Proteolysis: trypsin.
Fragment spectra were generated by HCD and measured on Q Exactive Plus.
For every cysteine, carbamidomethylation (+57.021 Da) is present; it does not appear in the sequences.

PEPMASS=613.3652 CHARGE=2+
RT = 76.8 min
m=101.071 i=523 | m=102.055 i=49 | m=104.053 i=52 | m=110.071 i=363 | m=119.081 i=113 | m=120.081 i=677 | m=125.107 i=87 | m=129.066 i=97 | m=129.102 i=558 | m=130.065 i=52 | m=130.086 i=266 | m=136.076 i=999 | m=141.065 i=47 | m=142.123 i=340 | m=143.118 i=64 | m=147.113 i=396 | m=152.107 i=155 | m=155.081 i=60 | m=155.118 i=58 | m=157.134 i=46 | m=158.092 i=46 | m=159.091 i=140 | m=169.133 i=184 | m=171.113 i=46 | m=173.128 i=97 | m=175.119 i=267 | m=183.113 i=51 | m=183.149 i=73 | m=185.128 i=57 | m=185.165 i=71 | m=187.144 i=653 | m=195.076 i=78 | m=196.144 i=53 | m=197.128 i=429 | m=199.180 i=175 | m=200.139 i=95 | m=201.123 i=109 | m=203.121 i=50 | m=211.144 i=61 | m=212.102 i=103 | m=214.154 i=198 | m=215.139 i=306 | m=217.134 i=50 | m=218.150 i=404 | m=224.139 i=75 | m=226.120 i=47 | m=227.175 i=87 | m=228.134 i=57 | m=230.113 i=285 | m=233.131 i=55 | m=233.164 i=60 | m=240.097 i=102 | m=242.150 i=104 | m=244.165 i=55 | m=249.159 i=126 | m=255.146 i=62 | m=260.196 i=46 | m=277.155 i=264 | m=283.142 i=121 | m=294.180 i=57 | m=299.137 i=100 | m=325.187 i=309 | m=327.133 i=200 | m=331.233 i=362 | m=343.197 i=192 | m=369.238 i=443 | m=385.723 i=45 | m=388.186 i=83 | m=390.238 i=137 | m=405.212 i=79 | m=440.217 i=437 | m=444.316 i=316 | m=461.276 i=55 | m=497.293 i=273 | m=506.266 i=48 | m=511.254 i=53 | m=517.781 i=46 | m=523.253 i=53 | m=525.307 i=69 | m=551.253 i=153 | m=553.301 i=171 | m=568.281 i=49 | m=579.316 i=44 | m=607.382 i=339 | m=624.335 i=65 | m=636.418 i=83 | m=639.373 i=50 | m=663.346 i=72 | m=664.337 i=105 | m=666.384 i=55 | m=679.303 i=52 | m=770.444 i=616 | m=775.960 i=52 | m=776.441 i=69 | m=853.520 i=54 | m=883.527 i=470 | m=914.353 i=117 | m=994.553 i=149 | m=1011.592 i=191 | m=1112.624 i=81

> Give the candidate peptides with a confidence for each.
1. LTQLYYLLAK [99%]

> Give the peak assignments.
- immonium Q, 101.071
- y1-H2O, 129.102
- y1-NH3, 130.086
- immonium Y, 136.076
- y1, 147.113
- a2, 187.144
- b2-H2O, 197.128
- y2-H2O, 200.139
- y2-NH3, 201.123
- b2, 215.139
- y2, 218.150
- b3-H2O, 325.187
- y3, 331.233
- b3, 343.197
- y6 2+, 385.723
- internal YLL, 390.238
- internal QLY, 405.212
- internal LYY, 440.217
- y4, 444.316
- internal YLLA, 461.276
- internal LYYL, 553.301
- y5, 607.382
- y6, 770.444
- y7, 883.527
- y8-NH3, 994.553
- y8, 1011.592
- y9, 1112.624

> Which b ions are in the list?
b2 and b3.